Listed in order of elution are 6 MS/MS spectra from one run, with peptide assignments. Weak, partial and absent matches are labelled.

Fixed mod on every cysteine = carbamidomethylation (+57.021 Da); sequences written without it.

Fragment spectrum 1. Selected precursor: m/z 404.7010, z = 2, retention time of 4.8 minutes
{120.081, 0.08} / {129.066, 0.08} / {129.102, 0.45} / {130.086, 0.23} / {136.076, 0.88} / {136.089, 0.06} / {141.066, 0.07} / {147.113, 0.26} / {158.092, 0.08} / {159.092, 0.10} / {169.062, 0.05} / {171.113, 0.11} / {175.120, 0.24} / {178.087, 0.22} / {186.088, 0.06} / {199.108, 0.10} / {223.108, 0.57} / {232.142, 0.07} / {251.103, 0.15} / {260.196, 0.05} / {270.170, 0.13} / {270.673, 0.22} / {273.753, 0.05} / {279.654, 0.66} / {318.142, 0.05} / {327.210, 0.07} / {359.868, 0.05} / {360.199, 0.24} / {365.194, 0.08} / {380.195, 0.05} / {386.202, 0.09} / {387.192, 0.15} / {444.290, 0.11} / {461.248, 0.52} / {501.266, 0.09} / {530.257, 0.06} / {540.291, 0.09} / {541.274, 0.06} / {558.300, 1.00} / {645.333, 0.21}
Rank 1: YSPTQGR (98%)
Molecular formula: C34H53N11O12
Calculated mass: 807.3875 Da
Backbone bonds with an ion: 6 of 6
Stretches of unproven order: none
Peaks accounted for: {"175.12": "y1+", "232.14": "y2+", "360.20": "y3+", "461.25": "y4+", "558.30": "y5+", "279.65": "y5++", "645.33": "y6+", "251.10": "b2+", "158.09": "y1-NH3+", "540.29": "y5-H2O+", "541.27": "y5-NH3+", "223.11": "a2+", "171.11": "int PT-CO", "186.09": "int QG", "199.11": "int PT", "136.08": "Y immonium"}

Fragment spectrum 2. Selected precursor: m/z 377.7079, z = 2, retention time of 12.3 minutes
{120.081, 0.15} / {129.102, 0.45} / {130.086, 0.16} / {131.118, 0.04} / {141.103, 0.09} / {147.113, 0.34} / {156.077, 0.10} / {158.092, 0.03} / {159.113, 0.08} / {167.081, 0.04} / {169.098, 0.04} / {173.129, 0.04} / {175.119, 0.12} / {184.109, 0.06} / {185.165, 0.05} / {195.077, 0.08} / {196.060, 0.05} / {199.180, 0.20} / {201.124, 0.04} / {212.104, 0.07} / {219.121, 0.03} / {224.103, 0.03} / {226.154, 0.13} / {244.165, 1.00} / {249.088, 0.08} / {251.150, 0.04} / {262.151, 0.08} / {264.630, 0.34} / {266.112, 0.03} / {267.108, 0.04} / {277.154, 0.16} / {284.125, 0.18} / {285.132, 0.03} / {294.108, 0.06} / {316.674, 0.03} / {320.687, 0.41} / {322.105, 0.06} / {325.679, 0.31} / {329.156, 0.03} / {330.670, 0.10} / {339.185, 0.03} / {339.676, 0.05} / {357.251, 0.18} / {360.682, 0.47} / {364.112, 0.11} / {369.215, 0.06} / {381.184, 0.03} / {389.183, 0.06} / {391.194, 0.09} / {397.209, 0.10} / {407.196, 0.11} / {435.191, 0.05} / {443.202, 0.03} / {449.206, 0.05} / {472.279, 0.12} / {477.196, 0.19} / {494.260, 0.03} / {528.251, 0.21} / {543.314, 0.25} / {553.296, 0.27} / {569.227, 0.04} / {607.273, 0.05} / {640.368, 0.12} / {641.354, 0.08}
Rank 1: NPADLPK (95%)
Molecular formula: C33H55N9O11
Calculated mass: 753.4021 Da
Backbone bonds with an ion: 6 of 6
Stretches of unproven order: none
Peaks accounted for: {"147.11": "y1+", "244.17": "y2+", "357.25": "y3+", "472.28": "y4+", "543.31": "y5+", "640.37": "y6+", "320.69": "y6++", "212.10": "b2+", "129.10": "y1-H2O+", "130.09": "y1-NH3+", "226.15": "y2-H2O+", "195.08": "b2-NH3+", "266.11": "b3-NH3+", "184.11": "a2+", "284.13": "int PAD", "397.21": "int PADL", "494.26": "int PADLP"}

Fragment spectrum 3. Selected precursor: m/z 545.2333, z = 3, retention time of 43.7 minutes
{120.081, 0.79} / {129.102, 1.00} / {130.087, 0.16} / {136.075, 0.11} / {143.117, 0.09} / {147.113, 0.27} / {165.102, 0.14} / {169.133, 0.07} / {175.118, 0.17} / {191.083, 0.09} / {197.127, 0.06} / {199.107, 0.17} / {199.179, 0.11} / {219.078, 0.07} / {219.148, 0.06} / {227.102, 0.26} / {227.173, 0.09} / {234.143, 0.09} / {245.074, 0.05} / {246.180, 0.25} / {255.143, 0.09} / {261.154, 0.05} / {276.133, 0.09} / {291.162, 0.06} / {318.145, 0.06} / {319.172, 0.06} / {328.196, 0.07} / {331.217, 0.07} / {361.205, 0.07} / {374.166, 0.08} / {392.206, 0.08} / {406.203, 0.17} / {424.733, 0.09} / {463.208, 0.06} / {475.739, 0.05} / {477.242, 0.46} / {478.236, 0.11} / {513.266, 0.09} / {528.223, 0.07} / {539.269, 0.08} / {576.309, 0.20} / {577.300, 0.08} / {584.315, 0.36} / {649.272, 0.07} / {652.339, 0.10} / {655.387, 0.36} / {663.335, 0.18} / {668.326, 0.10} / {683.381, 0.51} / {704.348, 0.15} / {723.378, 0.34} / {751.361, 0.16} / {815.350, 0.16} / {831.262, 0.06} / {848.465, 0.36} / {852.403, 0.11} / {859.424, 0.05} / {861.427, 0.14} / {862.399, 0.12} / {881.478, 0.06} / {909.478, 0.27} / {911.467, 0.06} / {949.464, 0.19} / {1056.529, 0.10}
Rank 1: no confident match

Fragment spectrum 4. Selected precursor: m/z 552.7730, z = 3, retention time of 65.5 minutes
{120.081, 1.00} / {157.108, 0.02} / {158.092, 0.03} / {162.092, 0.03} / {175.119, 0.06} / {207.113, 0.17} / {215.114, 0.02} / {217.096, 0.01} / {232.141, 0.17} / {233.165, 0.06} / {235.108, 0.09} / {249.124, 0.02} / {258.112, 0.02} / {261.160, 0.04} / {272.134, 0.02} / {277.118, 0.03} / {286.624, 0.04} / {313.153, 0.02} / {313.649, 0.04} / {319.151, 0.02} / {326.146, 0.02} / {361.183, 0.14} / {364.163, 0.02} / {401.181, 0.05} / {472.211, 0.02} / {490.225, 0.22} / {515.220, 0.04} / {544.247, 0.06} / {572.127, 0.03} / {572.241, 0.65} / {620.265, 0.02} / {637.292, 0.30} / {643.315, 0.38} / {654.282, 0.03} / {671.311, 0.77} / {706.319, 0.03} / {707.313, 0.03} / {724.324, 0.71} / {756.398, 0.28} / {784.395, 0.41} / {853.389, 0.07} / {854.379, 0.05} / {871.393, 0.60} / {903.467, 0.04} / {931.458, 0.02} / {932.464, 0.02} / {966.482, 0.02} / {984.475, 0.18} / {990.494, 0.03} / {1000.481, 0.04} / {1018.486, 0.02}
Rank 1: no confident match

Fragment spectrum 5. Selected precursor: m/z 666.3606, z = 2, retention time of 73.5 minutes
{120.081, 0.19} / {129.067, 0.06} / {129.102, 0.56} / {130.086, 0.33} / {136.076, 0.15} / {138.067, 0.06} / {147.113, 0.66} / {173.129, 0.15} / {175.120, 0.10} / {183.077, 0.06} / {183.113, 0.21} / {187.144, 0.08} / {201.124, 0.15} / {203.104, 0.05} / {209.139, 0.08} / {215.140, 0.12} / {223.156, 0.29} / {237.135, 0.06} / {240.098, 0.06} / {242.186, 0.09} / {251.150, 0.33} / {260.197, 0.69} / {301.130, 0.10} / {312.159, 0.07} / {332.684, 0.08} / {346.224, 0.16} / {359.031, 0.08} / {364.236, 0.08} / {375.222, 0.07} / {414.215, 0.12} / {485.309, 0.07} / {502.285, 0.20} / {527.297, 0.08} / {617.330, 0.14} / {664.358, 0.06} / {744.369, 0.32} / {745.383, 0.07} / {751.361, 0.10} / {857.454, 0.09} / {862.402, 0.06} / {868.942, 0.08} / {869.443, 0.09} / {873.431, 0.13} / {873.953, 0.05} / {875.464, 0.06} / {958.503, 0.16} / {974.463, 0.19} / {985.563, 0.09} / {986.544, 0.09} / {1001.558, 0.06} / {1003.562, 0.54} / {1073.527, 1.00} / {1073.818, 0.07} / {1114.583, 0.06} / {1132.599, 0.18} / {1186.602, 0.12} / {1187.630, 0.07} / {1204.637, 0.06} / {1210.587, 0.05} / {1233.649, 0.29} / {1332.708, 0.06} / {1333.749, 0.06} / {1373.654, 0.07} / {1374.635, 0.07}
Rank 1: no confident match

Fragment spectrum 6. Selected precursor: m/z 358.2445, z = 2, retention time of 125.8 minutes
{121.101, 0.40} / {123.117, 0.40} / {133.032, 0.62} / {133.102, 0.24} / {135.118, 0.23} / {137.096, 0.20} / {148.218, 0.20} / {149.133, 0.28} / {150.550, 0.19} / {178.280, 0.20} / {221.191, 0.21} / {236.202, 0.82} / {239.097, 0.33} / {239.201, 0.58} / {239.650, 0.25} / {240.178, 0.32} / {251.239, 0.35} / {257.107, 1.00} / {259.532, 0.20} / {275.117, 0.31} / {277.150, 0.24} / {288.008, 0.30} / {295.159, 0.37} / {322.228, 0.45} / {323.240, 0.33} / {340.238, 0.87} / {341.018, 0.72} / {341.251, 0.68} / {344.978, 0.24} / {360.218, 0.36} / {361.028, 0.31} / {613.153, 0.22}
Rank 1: VKKVGGK (40%)
Peaks accounted for: {"360.22": "y4+"}

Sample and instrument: Proteolysis was carried out with trypsin. Analysis was carried out on Q Exactive HF.